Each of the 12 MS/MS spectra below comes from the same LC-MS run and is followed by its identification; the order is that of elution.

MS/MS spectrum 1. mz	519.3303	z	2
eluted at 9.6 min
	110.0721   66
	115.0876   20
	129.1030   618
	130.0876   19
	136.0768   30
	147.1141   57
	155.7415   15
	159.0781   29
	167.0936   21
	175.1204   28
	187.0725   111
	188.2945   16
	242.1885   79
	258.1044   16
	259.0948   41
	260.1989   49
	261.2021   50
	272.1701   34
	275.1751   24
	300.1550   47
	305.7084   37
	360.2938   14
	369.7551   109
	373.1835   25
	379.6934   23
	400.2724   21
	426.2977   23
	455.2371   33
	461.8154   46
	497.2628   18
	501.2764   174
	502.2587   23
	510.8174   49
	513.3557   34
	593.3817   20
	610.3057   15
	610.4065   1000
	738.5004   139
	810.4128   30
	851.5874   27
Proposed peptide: DALKPIKPR - 99%
Explained intensity: 57%; Source protein: Transcriptional regulator, GntR family (SAMN02745219_01077, A0A1M6E072); Precursor neutral mass: 1036.646 Da; Cleavage: one end was not made by the enzyme
Labelled peaks:
159.0781 → a2
175.1204 → y1
187.0725 → b2
242.1885 → int(LK)
272.1701 → y2
300.1550 → b3
305.7084 → y5^2+
369.7551 → y6^2+
400.2724 → y3
426.2977 → y7^2+
461.8154 → y8^2+
510.8174 → precursor-NH3^2+
513.3557 → y4
593.3817 → y5-NH3
610.4065 → y5
738.5004 → y6
851.5874 → y7

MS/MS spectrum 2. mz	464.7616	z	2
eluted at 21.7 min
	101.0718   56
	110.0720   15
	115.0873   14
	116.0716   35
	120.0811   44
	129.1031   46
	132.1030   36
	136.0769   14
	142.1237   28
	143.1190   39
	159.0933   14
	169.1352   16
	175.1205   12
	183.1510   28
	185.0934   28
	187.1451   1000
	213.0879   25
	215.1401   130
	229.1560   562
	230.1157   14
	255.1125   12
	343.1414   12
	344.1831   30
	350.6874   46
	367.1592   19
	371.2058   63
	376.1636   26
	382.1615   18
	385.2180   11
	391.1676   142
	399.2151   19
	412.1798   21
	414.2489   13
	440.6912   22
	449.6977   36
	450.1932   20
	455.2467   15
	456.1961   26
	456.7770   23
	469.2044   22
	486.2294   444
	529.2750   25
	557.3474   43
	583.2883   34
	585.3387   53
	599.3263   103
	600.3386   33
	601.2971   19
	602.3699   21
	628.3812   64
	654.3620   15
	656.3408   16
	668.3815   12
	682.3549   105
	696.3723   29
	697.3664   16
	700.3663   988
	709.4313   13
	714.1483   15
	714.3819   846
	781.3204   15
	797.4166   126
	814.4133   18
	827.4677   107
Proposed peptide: TIDRVDPL - 95%
Explained intensity: 72%; Source protein: Type III pantothenate kinase (coaX, A0A1M6JX74); Precursor neutral mass: 927.509 Da; Cleavage: one end was not made by the enzyme
Labelled peaks:
132.1030 → y1
185.0934 → int(DP-CO)
187.1451 → a2
213.0879 → int(DP)
215.1401 → b2
229.1560 → y2
344.1831 → y3
350.6874 → b6^2+
371.2058 → int(DRV)
399.2151 → b7^2+
557.3474 → a5
585.3387 → b5
682.3549 → b6-H2O
696.3723 → y6-H2O
700.3663 → b6
714.3819 → y6
797.4166 → b7
827.4677 → y7

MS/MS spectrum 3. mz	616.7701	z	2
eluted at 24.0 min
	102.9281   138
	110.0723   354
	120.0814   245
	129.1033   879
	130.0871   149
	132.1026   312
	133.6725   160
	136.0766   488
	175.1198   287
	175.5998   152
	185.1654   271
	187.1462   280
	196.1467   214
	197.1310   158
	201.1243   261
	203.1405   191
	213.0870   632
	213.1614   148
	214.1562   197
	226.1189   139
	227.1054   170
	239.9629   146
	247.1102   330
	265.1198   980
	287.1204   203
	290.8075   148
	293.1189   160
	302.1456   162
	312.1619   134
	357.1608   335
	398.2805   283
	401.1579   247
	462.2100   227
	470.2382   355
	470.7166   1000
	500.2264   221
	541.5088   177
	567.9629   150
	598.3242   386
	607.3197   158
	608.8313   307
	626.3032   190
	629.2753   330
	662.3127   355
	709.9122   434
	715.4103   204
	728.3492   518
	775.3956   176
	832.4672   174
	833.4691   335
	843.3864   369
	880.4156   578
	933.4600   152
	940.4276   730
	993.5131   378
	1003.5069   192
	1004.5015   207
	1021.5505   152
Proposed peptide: EYPDVEVNHM - 99%
Explained intensity: 33%; Source protein: 3-isopropylmalate dehydrogenase (leuB, A0A1M6E4N2); Precursor neutral mass: 1231.526 Da; Cleavage: one end was not made by the enzyme
Labelled peaks:
110.0723 → immonium H
136.0766 → immonium Y
265.1198 → a2
287.1204 → y2
293.1189 → b2
401.1579 → y3
462.2100 → y8-NH3^2+
470.7166 → y8^2+
500.2264 → y4
629.2753 → y5
728.3492 → y6
843.3864 → y7
940.4276 → y8

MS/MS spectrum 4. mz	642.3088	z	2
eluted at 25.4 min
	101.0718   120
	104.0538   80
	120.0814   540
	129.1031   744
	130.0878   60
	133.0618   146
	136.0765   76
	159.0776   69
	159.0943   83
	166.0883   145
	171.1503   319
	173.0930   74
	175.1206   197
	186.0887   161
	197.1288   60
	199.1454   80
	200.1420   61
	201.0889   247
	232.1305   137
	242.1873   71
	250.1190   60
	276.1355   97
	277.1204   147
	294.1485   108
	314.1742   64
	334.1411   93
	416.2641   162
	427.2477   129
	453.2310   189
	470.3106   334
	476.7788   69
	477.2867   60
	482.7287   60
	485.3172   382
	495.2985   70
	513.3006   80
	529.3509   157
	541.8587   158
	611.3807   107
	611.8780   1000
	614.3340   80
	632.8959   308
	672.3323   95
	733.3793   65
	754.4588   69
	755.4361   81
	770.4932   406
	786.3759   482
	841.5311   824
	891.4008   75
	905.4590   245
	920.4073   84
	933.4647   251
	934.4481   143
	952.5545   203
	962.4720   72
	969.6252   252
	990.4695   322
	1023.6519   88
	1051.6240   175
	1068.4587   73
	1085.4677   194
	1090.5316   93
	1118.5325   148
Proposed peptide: VVSRDDNFGQF - 99%
Explained intensity: 31%; Source protein: DNA phosphorothioation-dependent restriction protein DptH (SAMN02745219_01086, A0A1M6E0T0); Precursor neutral mass: 1282.603 Da; Cleavage: one end was not made by the enzyme
Labelled peaks:
101.0718 → immonium Q
120.0814 → immonium F
166.0883 → y1
171.1503 → a2
199.1454 → b2
276.1355 → y2-H2O
277.1204 → y2-NH3
294.1485 → y2
334.1411 → y3-NH3
672.3323 → b6
786.3759 → b7
905.4590 → a8
933.4647 → b8
962.4720 → a9
990.4695 → b9
1068.4587 → y9-NH3
1085.4677 → y9
1090.5316 → a10
1118.5325 → b10

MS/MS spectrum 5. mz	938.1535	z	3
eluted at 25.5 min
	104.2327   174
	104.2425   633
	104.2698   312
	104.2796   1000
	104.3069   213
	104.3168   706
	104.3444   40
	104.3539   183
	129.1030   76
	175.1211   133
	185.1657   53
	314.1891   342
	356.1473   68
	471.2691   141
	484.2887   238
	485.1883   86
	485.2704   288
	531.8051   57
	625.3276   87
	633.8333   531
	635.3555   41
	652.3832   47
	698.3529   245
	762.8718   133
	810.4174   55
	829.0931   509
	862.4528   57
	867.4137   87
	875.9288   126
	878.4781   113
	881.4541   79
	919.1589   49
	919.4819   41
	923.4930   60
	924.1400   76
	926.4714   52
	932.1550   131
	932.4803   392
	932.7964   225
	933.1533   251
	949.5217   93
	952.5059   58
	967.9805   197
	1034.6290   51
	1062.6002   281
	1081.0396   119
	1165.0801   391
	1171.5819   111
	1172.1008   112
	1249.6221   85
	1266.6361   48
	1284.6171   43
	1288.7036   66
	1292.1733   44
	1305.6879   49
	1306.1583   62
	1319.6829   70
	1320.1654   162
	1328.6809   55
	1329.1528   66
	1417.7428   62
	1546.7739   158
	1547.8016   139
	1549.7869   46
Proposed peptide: LVDRPAPEALPEEEPAEAAAERPAGAR - 90%
Explained intensity: 53%; Source protein: NADH-quinone oxidoreductase subunit I (SAMN02745219_02984, A0A1M6KW33); Precursor neutral mass: 2811.439 Da; Cleavage: one end was not made by the enzyme
Labelled peaks:
175.1211 → y1
185.1657 → a2
314.1891 → y6^2+
356.1473 → int(PEE)
471.2691 → y5
484.2887 → b4
485.1883 → int(PEEE)
485.2704 → y10^2+
531.8051 → b10^2+
625.3276 → y13-NH3^2+
633.8333 → y13^2+
635.3555 → b6-NH3
652.3832 → b6
698.3529 → y14^2+
762.8718 → y15^2+
810.4174 → y8-NH3
829.0931 → y24^3+
867.4137 → y17-NH3^2+
875.9288 → y17^2+
878.4781 → b8
881.4541 → y9-NH3
932.1550 → precursor-H2O^3+
932.4803 → y18^2+
949.5217 → b9
952.5059 → y10-NH3
967.9805 → y19^2+
1062.6002 → b10
1081.0396 → y21^2+
1165.0801 → y23^2+
1171.5819 → b22^2+
1249.6221 → y13-NH3
1266.6361 → y13
1288.7036 → b12
1319.6829 → b26^2+
1417.7428 → b13
1546.7739 → b14

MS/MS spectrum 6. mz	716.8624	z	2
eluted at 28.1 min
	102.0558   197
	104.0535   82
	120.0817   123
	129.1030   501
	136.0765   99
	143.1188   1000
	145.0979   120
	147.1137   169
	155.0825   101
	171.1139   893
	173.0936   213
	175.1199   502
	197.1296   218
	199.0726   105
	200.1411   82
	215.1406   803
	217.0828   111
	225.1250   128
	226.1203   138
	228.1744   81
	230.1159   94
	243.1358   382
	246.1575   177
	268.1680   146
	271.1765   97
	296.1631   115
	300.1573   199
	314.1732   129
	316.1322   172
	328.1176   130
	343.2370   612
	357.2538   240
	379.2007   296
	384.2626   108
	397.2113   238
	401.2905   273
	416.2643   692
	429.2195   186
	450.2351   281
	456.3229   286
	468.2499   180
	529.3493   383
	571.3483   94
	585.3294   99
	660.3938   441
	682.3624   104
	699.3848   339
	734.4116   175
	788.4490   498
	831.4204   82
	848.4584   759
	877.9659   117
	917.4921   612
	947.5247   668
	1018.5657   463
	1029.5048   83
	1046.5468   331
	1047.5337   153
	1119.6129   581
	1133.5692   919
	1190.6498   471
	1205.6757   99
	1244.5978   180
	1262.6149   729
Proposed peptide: AVESEEQMLGLAR - 99%
Explained intensity: 41%; Source protein: 3-deoxy-D-arabinoheptulosonate-7-phosphate synthase (SAMN02745219_02015, A0A1M6HH68); Precursor neutral mass: 1431.710 Da; Cleavage: one end was not made by the enzyme
Labelled peaks:
102.0558 → immonium E
104.0535 → immonium M
143.1188 → a2
171.1139 → b2
175.1199 → y1
199.0726 → int(ES-H2O)
217.0828 → int(ES)
246.1575 → y2
300.1573 → b3
416.2643 → y4
529.3493 → y5
660.3938 → y6
788.4490 → y7
917.4921 → y8
1029.5048 → y9-NH3
1133.5692 → y10
1244.5978 → y11-H2O
1262.6149 → y11

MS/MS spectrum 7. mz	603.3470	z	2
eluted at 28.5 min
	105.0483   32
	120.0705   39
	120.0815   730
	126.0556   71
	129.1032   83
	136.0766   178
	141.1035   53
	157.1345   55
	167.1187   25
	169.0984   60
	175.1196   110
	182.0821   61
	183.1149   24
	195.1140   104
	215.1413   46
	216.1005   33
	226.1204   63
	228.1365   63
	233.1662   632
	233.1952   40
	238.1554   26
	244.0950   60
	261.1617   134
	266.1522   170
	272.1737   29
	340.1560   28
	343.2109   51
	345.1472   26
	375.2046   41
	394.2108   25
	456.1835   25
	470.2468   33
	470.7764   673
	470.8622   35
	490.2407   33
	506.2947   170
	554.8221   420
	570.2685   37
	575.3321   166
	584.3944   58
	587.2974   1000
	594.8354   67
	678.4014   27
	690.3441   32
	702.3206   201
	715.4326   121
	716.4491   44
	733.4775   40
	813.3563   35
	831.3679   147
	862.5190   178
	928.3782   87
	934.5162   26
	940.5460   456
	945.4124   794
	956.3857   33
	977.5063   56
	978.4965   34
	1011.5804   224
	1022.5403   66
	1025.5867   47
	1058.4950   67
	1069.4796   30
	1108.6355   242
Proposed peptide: PPAPQMIKAPR - 99%
Explained intensity: 34%; Source protein: Dissimilatory sulfite reductase alpha subunit (SAMN02745219_00872, A0A1M6D9M2); Precursor neutral mass: 1204.679 Da; Cleavage: one end was not made by the enzyme
Labelled peaks:
167.1187 → a2
175.1196 → y1
195.1140 → b2
238.1554 → a3
266.1522 → b3
272.1737 → y2
343.2109 → y3
394.2108 → int(PAPQ)
470.2468 → int(PQMI)
470.7764 → y8^2+
506.2947 → y9^2+
554.8221 → y10^2+
584.3944 → y5
594.8354 → precursor-NH3^2+
715.4326 → y6
934.5162 → b9
940.5460 → y8
1011.5804 → y9
1108.6355 → y10

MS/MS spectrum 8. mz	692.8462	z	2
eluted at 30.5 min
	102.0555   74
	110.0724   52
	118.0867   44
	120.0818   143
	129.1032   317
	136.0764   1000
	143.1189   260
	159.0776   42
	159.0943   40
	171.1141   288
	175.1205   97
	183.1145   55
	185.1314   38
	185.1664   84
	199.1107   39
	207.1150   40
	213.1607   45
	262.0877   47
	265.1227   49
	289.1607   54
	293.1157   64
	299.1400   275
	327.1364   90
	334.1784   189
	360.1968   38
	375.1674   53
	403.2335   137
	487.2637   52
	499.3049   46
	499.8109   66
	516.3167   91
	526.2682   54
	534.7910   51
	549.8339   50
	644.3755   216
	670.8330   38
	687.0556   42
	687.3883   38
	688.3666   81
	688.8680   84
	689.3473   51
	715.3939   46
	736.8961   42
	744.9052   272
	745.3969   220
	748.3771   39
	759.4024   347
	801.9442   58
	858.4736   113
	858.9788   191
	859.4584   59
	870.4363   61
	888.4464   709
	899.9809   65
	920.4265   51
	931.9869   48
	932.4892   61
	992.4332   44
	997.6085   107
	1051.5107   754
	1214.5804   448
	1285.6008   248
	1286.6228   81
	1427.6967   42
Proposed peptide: VAYYEDQLRDL - 99%
Explained intensity: 60%; Source protein: Methionine synthase II (Cobalamin-independent) (SAMN02745219_00626, A0A1M6CC59); Precursor neutral mass: 1383.678 Da; Cleavage: one end was not made by the enzyme
Labelled peaks:
102.0555 → immonium E
136.0764 → immonium Y
143.1189 → a2
171.1141 → b2
293.1157 → int(YE)
299.1400 → int(YY-CO)
327.1364 → int(YY)
334.1784 → b3
403.2335 → y3
516.3167 → y4
644.3755 → y5
759.4024 → y6
870.4363 → y7-H2O
888.4464 → y7
1051.5107 → y8
1214.5804 → y9
1285.6008 → y10

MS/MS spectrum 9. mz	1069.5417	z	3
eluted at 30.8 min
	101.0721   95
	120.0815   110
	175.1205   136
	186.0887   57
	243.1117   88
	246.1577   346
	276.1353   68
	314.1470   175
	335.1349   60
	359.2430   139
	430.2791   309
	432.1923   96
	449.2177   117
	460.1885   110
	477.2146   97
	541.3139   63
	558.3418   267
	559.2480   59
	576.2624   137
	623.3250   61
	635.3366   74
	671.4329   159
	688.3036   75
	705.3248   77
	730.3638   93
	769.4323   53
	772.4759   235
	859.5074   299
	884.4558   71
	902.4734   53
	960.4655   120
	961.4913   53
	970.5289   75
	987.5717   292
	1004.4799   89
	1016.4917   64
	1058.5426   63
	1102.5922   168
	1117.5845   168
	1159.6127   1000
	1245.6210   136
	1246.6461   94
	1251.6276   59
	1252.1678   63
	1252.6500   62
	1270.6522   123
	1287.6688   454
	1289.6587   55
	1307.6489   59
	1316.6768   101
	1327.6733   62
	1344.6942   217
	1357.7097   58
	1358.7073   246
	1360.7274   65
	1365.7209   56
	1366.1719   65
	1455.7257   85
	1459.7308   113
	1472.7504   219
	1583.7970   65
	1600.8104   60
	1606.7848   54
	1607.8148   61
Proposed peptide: AANGYVEGKNLQVDFQNAQGDQSTLQAIAR - 99%
Explained intensity: 86%; Source protein: Putative ABC transport system substrate-binding protein (SAMN02745219_02680, A0A1M6JRJ3); Precursor neutral mass: 3205.603 Da; Cleavage: one end was not made by the enzyme
Labelled peaks:
101.0721 → immonium Q
120.0815 → immonium F
175.1205 → y1
186.0887 → int(AN)
243.1117 → int(QN)
246.1577 → y2
276.1353 → int(FQ)
314.1470 → b4
335.1349 → int(NGY)
359.2430 → y3
430.2791 → y4
449.2177 → a5
460.1885 → b5-NH3
477.2146 → b5
541.3139 → y5-NH3
558.3418 → y5
559.2480 → b6-NH3
623.3250 → b12^2+
635.3366 → y12-H2O^2+
671.4329 → y6
688.3036 → b7-NH3
705.3248 → b7
730.3638 → b14^2+
772.4759 → y7
859.5074 → y8
960.4655 → b18^2+
970.5289 → y9-NH3
987.5717 → y9
1004.4799 → b10
1102.5922 → y10
1117.5845 → b11
1159.6127 → y11
1245.6210 → b12
1251.6276 → y23^2+
1270.6522 → y12-NH3
1287.6688 → y12
1307.6489 → y24-NH3^2+
1327.6733 → b13-NH3
1344.6942 → b13
1358.7073 → y13
1365.7209 → y25^2+
1455.7257 → y14-NH3
1459.7308 → b14
1472.7504 → y14
1583.7970 → y15-NH3
1600.8104 → y15
1606.7848 → b15

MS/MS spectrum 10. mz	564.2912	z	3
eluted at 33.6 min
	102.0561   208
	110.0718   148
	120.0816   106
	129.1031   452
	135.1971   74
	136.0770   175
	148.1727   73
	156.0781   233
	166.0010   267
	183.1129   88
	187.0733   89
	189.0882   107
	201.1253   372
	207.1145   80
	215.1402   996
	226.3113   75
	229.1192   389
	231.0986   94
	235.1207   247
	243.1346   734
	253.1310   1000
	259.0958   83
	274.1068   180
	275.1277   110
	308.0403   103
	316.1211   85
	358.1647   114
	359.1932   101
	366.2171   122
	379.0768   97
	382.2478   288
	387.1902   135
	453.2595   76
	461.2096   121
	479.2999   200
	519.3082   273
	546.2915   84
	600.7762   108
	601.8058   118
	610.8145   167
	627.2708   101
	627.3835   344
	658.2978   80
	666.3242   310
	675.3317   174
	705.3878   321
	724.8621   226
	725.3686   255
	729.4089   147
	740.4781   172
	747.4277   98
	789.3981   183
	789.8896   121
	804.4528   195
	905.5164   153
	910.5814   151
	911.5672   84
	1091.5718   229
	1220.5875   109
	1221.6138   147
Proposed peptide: LEVEEGETVWHHIL - 99%
Explained intensity: 46%; Source protein: Uncharacterized protein (SAMN02745219_01645, A0A1M6G6D5); Precursor neutral mass: 1689.852 Da; Cleavage: one end was not made by the enzyme
Labelled peaks:
102.0561 → immonium E
110.0718 → immonium H
215.1402 → a2
243.1346 → b2
358.1647 → int(EVE)
382.2478 → y3
387.1902 → int(GETV)
453.2595 → y7^2+
461.2096 → int(WHH)
519.3082 → y4
546.2915 → y9^2+
601.8058 → y10-H2O^2+
610.8145 → y10^2+
666.3242 → y11-H2O^2+
675.3317 → y11^2+
705.3878 → y5
724.8621 → y12^2+
725.3686 → y12^2+ 13C
789.3981 → y13^2+
804.4528 → y6
905.5164 → y7
1091.5718 → y9
1220.5875 → y10

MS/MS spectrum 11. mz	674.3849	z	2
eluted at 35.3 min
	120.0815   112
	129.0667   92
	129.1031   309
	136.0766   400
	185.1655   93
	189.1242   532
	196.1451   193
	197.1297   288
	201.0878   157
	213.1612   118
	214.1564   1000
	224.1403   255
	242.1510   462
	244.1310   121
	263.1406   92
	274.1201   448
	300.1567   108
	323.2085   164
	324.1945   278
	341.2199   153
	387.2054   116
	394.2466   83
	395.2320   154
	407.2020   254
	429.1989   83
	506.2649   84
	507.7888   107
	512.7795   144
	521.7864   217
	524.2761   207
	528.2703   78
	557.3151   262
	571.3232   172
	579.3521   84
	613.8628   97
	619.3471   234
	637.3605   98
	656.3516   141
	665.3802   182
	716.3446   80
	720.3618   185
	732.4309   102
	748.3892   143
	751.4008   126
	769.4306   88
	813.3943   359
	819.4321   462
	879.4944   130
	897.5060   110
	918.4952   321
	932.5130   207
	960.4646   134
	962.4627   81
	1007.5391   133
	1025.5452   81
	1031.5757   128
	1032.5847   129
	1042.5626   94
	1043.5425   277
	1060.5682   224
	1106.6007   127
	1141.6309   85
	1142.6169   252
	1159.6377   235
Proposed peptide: QIVAELDKYVIG - 99%
Explained intensity: 59%; Precursor neutral mass: 1346.755 Da; Cleavage: one end was not made by the enzyme
Labelled peaks:
136.0766 → immonium Y
185.1655 → int(IV-CO)
189.1242 → y2
201.0878 → int(AE)
213.1612 → int(IV)
214.1564 → a2
224.1403 → b2-H2O
242.1510 → b2
244.1310 → int(DK)
263.1406 → int(YV)
300.1567 → int(VAE)
323.2085 → b3-H2O
324.1945 → b3-NH3
341.2199 → b3
394.2466 → b4-H2O
395.2320 → b4-NH3
429.1989 → int(AELD)
506.2649 → int(DKYV)
521.7864 → b9-H2O^2+
524.2761 → b5-NH3
571.3232 → b10-H2O^2+
579.3521 → y5
637.3605 → b6-NH3
665.3802 → precursor-H2O^2+
751.4008 → b7-H2O
879.4944 → b8-H2O
897.5060 → b8
918.4952 → y8-H2O
1007.5391 → y9
1042.5626 → b9-H2O
1043.5425 → b9-NH3
1060.5682 → b9
1106.6007 → y10
1141.6309 → b10-H2O
1142.6169 → b10-NH3
1159.6377 → b10

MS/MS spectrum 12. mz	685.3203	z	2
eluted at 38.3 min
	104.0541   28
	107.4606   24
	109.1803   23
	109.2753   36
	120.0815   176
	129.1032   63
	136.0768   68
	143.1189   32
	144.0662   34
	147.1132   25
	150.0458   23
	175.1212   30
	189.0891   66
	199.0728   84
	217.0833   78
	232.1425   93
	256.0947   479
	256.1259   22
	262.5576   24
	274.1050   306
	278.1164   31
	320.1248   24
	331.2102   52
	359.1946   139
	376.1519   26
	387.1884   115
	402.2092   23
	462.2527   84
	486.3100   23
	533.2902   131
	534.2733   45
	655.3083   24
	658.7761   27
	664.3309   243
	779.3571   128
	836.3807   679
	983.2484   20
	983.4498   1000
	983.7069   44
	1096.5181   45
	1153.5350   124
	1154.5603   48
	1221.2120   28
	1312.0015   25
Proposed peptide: DTGLFGDMAMVGR - 99%
Explained intensity: 81%; Source protein: UPF0173 metal-dependent hydrolase SAMN02745219_00930 (SAMN02745219_00930, A0A1M6DIU6); Precursor neutral mass: 1368.626 Da; Cleavage: one end was not made by the enzyme
Labelled peaks:
104.0541 → immonium M
120.0815 → immonium F
175.1212 → y1
189.0891 → a2
199.0728 → b2-H2O
217.0833 → b2
232.1425 → y2
256.0947 → b3-H2O
274.1050 → b3
320.1248 → int(FGD)
331.2102 → y3
359.1946 → a4
387.1884 → b4
462.2527 → y4
533.2902 → y5
664.3309 → y6
779.3571 → y7
836.3807 → y8
983.4498 → y9

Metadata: Taxon: Desulfofundulus sp. TPOSR. For digestion, trypsin was used. Spectra from Orbitrap Exploris 480, fragmentation method HCD.